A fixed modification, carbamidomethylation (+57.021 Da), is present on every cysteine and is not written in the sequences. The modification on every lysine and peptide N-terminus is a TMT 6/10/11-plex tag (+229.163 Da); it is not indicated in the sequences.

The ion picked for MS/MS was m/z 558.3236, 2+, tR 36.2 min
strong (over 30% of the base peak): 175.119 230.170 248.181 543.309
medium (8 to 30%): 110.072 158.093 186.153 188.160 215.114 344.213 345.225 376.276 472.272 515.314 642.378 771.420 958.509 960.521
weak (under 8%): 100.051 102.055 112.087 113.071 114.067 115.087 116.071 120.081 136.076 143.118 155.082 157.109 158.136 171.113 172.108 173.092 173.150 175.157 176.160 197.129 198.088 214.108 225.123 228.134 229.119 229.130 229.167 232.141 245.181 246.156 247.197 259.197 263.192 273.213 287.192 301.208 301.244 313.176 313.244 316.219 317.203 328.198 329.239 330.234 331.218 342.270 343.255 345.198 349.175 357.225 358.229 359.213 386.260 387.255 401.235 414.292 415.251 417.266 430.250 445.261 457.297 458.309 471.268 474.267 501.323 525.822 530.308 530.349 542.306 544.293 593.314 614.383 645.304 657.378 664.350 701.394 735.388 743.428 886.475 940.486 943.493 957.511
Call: GGAGAVELGR
Confidence in the match: confident
Runners-up: n/a
PTMs: only the fixed ones; Formula: C44[13C]4H83N14[15N]O15; Calculated mass: 1114.6298 Da; Error: +2.6 ppm; Explained intensity: 54%; Bond coverage: 9 of 9; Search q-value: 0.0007; Measured neutral mass: 1114.633 Da
Ions assigned:
102.055  imm(E)
112.087  imm(R-NH3)
157.109  y1-H2O
158.093  y1-NH3
175.119  y1
215.114  y2-NH3
228.134  int. GAV
230.170  cleaved tag
232.141  y2
259.197  a1
287.192  b1
316.219  a2
328.198  y3-NH3
344.213  b2
345.225  y3
387.255  a3
415.251  b3
472.272  b4
474.267  y4
515.314  a5
543.309  b5
614.383  a6
642.378  b6
701.394  y7
743.428  a7
771.420  b7

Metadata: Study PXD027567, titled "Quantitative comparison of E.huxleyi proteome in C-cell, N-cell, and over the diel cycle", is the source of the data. The sample under study is from Emiliania huxleyi. Protein digestion was performed with trypsin. The fragmentation method was HCD, and the measurements were made on Q Exactive HF.